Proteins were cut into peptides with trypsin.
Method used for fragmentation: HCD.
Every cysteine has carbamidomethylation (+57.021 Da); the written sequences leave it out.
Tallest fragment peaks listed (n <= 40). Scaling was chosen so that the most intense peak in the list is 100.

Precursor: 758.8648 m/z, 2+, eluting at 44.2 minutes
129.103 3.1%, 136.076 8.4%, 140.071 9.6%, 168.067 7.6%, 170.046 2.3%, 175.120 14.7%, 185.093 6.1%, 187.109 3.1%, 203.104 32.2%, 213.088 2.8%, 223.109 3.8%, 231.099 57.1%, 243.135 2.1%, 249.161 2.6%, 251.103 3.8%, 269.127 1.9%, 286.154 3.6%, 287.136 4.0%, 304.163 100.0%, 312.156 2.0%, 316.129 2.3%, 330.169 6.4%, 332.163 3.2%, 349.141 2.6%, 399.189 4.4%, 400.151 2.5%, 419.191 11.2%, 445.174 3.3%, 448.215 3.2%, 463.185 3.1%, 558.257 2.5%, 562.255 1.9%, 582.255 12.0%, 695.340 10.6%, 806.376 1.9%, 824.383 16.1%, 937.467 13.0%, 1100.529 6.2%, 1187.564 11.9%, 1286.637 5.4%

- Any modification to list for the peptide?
  Yes. Present: deamidation on N10.

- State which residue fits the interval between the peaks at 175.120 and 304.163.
  The difference is 129.043, which corresponds to glutamate (E), residue mass 129.043.

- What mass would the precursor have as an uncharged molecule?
  1515.715 Da = 2 × (m/z − 1.00728).

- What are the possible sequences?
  {"TEVSYLEIYN[Deamidated]ER": "99%"}

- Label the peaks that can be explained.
  304.163: y2; 231.099: b2; 203.104: a2; 824.383: y6; 175.120: y1; 937.467: y7; 582.255: y4; 1187.564: y9; 419.191: y3; 695.340: y5; 136.076: imm Y; 330.169: b3; 1100.529: y8; 1286.637: y10; 399.189: b4-H2O; 287.136: y2-NH3; 223.109: SY-CO internal; 251.103: SY internal; 286.154: y2-H2O; 187.109: VS internal; 213.088: b2-H2O; 243.135: LE internal; 312.156: b3-H2O; 806.376: y6-H2O; 562.255: b5-H2O

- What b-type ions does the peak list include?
  b2 and b3.

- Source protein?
  Kinesin-like protein KIF16B (KIF16B, Q96L93), residues 146 to 157.

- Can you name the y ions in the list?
  y1, y2, y3, y4, y5, y6, y7, y8, y9 and y10.

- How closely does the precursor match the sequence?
  Error in ppm: +3.8 (calculated m/z 758.8619).